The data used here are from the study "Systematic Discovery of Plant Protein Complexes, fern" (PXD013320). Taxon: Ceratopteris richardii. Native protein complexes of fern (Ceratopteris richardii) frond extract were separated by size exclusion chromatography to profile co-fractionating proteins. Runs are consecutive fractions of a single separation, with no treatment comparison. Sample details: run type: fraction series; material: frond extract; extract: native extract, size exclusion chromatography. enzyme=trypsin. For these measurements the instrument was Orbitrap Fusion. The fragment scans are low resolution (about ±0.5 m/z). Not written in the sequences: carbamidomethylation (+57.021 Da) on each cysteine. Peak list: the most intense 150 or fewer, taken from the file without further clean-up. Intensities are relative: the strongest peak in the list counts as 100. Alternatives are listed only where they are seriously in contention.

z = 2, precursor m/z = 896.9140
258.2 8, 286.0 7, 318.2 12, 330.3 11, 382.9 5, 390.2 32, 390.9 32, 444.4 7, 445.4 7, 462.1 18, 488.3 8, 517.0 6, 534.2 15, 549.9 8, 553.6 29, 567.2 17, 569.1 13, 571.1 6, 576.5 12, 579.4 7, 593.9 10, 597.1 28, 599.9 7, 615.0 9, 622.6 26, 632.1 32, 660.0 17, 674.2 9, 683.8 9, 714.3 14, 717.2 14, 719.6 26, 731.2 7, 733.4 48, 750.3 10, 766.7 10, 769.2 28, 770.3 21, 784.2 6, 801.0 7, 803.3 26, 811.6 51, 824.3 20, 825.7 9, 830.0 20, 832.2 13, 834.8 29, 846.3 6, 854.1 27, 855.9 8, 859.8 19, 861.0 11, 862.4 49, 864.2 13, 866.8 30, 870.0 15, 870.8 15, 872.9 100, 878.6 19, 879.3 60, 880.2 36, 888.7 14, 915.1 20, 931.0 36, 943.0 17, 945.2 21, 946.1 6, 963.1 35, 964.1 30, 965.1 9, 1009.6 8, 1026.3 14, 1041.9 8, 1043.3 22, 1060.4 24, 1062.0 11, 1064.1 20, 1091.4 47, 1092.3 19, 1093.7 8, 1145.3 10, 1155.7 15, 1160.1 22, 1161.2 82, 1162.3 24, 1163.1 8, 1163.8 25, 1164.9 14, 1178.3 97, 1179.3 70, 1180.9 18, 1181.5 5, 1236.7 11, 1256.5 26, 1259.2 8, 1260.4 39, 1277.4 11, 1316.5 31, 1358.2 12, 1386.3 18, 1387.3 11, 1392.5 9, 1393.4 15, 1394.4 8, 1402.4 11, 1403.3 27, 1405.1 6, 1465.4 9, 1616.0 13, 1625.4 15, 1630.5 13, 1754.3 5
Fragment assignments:
mz,ion
390.2,y3 +NEK
632.1,y6 +GNA
733.4,y7 +T
862.4,y8 +E
963.1,y9 +T
1091.4,y10 +Q
1178.3,y11 +S
1277.4,y12 +V
1392.5,y13 +D
811.6,y15++ +TE
615.0,b6
830.0,b8 +SQ
931.0,b9 +T
1060.4,b10 +E
1161.2,b11 +T
1403.3,b14 +GNA
382.9,b4-H2O
597.1,b6-H2O
1043.3,b10-NH3
674.2,a7
1092.3,y10 isotope
1162.3,b11 isotope
1179.3,y11 isotope
Peptide candidates: {"AVTEDVSQTETGNANEK": 0.99}
Mods: none; Formula: C71H117N21O33; Share of listed intensity explained: 35%; Bond coverage: 10 of 16; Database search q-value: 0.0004; Organism: Ceratopteris richardii; Order not shown by the fragments: A1-V2, T3-E4, G12-A14, N15-K17